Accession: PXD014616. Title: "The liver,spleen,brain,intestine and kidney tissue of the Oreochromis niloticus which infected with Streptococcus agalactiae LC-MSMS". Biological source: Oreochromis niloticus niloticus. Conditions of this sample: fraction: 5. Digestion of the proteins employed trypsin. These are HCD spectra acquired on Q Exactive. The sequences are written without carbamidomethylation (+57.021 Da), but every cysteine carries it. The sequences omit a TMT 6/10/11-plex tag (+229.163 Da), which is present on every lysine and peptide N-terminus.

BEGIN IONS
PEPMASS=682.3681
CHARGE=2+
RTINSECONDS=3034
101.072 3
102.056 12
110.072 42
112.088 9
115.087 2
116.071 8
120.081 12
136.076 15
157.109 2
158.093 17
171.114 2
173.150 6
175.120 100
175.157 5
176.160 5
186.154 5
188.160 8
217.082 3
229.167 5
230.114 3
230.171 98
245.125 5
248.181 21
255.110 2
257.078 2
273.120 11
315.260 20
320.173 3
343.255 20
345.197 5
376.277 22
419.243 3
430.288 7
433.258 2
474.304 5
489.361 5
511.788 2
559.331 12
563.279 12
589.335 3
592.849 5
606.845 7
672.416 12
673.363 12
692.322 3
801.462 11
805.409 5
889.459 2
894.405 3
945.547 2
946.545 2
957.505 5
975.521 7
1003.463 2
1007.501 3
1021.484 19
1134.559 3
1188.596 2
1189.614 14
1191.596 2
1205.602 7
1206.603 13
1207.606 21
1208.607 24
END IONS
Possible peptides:
1. ISELESSVDR	99%
Modified residues: only the fixed ones; Molecular formula: C54[13C]4H99N14[15N]O22; Monoisotopic mass: 1362.7194 Da; Explained intensity: 58%; Bonds covered: 7 of 9; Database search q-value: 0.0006; Residues whose order the peaks leave open: V8-D9
Fragment ions: 175.120 = y1; 563.279 = y5; 692.322 = y6; 805.409 = y7; 1021.484 = y9; 343.255 = b1; 430.288 = b2; 559.331 = b3; 672.416 = b4; 801.462 = b5; 975.521 = b7; 1189.614 = b9; 157.109 = y1-H2O; 158.093 = y1-NH3; 273.120 = y2-NH3; 957.505 = b7-H2O; 315.260 = a1; 673.363 = prec-H2O²⁺; 217.082 = SE internal; 102.056 = immonium E; 112.088 = immonium R-NH3; 230.171 = cleaved tag